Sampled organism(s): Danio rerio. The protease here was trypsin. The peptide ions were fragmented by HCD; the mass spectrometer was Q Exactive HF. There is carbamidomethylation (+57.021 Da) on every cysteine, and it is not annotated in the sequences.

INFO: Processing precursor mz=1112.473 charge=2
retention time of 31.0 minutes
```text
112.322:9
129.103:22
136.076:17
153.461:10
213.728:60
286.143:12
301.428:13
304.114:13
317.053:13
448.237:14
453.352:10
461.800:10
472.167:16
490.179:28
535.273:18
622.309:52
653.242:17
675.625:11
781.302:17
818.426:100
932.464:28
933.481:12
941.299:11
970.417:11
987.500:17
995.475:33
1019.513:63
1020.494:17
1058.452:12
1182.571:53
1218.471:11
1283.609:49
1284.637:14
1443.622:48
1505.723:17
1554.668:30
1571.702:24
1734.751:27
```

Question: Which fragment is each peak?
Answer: 129.103 y1-H2O | 136.076 immonium Y | 304.114 b3 | 448.237 y4 | 472.167 b5-H2O | 490.179 b5 | 535.273 y5 | 622.309 y6 | 653.242 b6 | 781.302 b7 | 818.426 y8 | 932.464 y9 | 1019.513 y10 | 1182.571 y11 | 1283.609 y12 | 1443.622 y13 | 1554.668 y14-NH3 | 1571.702 y14 | 1734.751 y15

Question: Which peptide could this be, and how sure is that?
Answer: SDTGEYQCTYSNPVSSETAK
How sure: very strong
Close rivals: none

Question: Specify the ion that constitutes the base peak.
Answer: The ion at m/z 818.426 is y8, corresponding to the last 8 residues (PVSSETAK), charge 1+.